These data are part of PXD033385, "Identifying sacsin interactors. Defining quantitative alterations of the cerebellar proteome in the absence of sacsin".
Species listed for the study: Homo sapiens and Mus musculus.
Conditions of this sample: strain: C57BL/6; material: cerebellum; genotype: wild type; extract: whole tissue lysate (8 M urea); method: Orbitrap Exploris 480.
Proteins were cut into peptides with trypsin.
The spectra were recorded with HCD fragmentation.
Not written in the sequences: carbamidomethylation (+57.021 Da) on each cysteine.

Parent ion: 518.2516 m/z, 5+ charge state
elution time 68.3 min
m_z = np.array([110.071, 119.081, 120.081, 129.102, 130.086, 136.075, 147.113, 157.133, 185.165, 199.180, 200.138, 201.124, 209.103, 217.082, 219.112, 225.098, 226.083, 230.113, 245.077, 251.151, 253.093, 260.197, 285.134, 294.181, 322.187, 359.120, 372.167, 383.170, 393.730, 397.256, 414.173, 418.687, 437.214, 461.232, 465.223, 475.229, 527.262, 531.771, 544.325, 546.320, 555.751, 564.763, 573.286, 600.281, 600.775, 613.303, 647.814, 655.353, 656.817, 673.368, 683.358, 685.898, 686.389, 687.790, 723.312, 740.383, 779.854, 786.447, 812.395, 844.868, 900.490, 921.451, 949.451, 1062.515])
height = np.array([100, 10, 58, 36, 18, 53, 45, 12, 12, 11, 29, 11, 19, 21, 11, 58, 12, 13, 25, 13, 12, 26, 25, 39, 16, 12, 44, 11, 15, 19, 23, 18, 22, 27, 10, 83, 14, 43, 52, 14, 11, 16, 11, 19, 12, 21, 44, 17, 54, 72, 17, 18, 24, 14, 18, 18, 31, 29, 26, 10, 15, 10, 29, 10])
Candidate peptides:
1. IAHDIFDHIYSMDENLEFHIK, probability 99%
Mods: none
Formula: C118H171N29O35S
Mass error: +0.1 ppm
Explained intensity: 70%
Bonds covered: 15 of 20
Residues whose order the peaks leave open: I1-H3, I5-D7, M12-D13
Peak annotations: 110.071 (H immonium); 120.081 (F immonium); 129.102 (y1-18); 130.086 (y1-17); 136.075 (Y immonium); 147.113 (y1); 157.133 (a2); 209.103 (int. AH); 217.082 (int. DE-28); 219.112 (b4^2); 225.098 (int. HD-28); 245.077 (int. DE); 251.151 (int. HI); 253.093 (int. HD); 260.197 (y2); 285.134 (int. FH); 322.187 (b3); 359.120 (int. DEN); 393.730 (y6^2); 397.256 (y3); 437.214 (b4); 475.229 (b8^2); 527.262 (int. LEFH); 531.771 (b9^2); 544.325 (y4); 613.303 (b10^2); 647.814 (b11-18^2); 655.353 (y5-18); 656.817 (b11^2); 673.368 (y5); 779.854 (b13^2); 786.447 (y6); 812.395 (b7); 900.490 (y7); 949.451 (b8)